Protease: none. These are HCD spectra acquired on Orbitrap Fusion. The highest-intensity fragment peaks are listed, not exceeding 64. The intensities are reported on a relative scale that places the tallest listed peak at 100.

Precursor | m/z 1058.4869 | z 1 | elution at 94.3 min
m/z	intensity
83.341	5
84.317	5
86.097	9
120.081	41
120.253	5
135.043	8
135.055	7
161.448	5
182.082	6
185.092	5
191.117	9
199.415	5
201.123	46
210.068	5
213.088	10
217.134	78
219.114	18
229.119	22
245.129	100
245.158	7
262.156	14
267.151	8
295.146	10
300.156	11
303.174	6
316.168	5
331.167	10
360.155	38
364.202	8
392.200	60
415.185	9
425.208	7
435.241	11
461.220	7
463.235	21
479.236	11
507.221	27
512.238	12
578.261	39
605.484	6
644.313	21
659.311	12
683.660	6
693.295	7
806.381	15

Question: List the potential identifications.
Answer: DIADPFFAY
Certainty: near certain, 99%

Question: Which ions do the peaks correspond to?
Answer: L/I immonium = 86.10 | F immonium = 120.08 | y1 = 182.08 | a2 = 201.12 | b2 = 229.12 | b3 = 300.16 | DPF internal = 360.16 | PFF internal = 392.20 | b4 = 415.19 | PFFA internal = 463.24 | b5 = 512.24 | y5 = 644.31 | b6 = 659.31 | b7 = 806.38

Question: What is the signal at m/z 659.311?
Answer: Ion: b6. m/z: 659.311. Corresponds to the first 6 residues (DIADPF), charge 1+.

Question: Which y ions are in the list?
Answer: y1 and y5.